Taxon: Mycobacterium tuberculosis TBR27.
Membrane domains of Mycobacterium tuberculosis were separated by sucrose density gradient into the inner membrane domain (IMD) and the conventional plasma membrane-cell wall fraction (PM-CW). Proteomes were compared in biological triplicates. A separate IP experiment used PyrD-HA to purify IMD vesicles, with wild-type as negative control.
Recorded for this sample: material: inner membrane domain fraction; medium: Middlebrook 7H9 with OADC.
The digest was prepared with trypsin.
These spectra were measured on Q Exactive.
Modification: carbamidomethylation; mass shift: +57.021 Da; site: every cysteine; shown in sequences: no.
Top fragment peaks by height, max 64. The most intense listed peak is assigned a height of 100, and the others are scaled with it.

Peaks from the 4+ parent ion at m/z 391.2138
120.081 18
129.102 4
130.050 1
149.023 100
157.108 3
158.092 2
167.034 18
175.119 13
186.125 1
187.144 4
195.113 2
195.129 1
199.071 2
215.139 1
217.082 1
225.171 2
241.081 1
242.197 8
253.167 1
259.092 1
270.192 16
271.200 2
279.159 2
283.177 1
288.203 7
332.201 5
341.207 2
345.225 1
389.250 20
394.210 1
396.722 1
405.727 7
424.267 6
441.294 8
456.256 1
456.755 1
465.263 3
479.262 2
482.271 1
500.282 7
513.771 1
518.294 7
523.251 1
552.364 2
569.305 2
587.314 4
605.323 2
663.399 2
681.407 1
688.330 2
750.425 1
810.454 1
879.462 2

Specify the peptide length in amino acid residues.
It has 13 residues.

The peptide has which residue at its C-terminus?
The residue is arginine (R).

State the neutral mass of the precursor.
1560.826 Da [(m/z − 1.00728) × 4].

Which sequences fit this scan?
{"RIPGKEEFSETIR": "99%"}

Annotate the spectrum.
y1+ 175.119
y2+ 288.203
y3+ 389.250
y3++ 195.129
y4+ 518.294
y5+ 605.323
b2+ 270.192
b4+ 424.267
b5+ 552.364
b6+ 681.407
b6++ 341.207
b7+ 810.454
b7++ 405.727
b8++ 479.262
y1-H2O+ 157.108
y1-NH3+ 158.092
y3-H2O++ 186.125
y4-H2O+ 500.282
b2-NH3+ 253.167
b6-H2O+ 663.399
b6-H2O++ 332.201
b7-H2O++ 396.722
b9-H2O++ 513.771
a2+ 242.197
internal TI-CO 187.144
internal SE-H2O 199.071
internal TI 215.139
internal SE 217.082
internal EE-H2O 241.081
internal EE 259.092
internal PGK 283.177
internal PGKEEF 688.330
imm(F) 120.081
b2+ M+1 271.200

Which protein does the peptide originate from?
NADPH dependent 2,4-dienoyl-CoA reductase FadH (fadH, A0A2I7W5U3), residues 420 to 432 (other genes whose proteins hold it: 1).

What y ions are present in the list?
y1, y2, y3, y4 and y5.